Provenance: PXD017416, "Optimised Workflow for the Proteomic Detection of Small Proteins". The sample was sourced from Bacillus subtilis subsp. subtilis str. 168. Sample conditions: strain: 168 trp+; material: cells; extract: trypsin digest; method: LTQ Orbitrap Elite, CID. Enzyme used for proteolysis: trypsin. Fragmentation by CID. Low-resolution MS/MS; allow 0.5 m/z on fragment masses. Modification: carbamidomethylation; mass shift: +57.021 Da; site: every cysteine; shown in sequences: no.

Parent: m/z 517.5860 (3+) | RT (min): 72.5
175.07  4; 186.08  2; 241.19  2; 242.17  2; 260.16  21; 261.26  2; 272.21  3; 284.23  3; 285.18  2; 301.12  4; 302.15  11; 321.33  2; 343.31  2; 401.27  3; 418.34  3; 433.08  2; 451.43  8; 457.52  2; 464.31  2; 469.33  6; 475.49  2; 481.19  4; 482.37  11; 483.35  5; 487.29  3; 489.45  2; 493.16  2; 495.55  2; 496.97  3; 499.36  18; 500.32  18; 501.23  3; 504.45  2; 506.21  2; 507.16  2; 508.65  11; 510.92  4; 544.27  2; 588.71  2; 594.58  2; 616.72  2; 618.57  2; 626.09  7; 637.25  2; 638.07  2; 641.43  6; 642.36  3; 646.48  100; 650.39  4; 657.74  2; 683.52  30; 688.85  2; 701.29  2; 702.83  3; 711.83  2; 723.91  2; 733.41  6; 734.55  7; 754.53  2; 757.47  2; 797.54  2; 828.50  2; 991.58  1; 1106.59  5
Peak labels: y2-H2O at 242.17, y2 at 260.16, b3-NH3 at 284.23, b3 at 301.12, y7²⁺ at 451.43, y4-NH3 at 487.29, y4 at 504.45, y8²⁺ at 508.65, y10²⁺ at 626.09, y5 at 641.43, y5 iso1 at 642.36, b11²⁺ at 646.48, b6 at 650.39, y11²⁺ at 683.52, b12²⁺ at 702.83, b7 at 797.54
First choice: GKDYADFLHEDLK [0.99]
Monoisotopic mass: 1549.7413 Da
Explained intensity: 55%
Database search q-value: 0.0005
Protein: Small ribosomal subunit protein uS3 (rpsC, P21465)
Location: 25-37